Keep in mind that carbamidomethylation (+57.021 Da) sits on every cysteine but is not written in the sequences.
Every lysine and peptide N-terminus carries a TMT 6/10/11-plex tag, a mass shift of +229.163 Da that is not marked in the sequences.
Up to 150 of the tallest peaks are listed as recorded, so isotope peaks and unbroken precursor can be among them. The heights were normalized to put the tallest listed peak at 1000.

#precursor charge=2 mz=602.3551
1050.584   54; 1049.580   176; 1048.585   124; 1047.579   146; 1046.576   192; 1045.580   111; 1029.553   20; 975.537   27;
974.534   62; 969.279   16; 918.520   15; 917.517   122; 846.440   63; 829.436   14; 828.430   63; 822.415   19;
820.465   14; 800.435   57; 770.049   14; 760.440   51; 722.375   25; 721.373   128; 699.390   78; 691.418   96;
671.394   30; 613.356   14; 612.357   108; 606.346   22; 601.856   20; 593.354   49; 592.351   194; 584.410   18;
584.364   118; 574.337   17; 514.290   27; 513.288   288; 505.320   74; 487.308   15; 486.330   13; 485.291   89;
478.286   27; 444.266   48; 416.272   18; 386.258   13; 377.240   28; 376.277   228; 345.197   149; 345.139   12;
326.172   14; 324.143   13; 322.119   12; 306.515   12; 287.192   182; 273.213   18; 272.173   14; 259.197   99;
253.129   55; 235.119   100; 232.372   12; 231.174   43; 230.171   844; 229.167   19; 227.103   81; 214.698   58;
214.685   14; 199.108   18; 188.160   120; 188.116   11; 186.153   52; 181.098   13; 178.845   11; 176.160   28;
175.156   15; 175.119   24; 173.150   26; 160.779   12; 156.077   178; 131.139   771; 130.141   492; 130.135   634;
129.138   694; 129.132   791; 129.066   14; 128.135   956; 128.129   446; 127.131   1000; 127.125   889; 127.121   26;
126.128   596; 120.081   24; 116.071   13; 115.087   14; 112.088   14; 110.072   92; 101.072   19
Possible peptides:
#1 GPEVSEK (very strong)
Elemental formula: C47[13C]8H92N10[15N]2O17; Monoisotopic mass: 1202.6912 Da; Bonds covered: 6 of 6; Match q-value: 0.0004; Source protein: Titin (Ttn, A2ASS6); Taxon: Mus musculus; Order taken from the database: none
Peak identities:
126.13	reporter
127.12	reporter
127.13	reporter
127.13	reporter
128.13	reporter
128.14	reporter
129.13	reporter
129.14	reporter
130.14	reporter
130.14	reporter
131.14	reporter
230.17	cleaved tag
231.17	cleaved tag isotope
259.20	a1
287.19	b1
326.17	int PEV
376.28	y1
485.29	a3
487.31	y2-H2O
505.32	y2
513.29	b3
514.29	b3 isotope
574.34	y3-H2O
584.36	a4
592.35	y3
593.35	y3 isotope
612.36	b4
613.36	b4 isotope
671.39	a5
691.42	y4
699.39	b5
800.44	a6
820.47	y5
828.43	b6
829.44	b6 isotope
917.52	y6
918.52	y6 isotope

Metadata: Organism: Mus musculus. The sample: material: skeletal muscle. Enzyme: trypsin. The spectra were recorded on Q Exactive HF.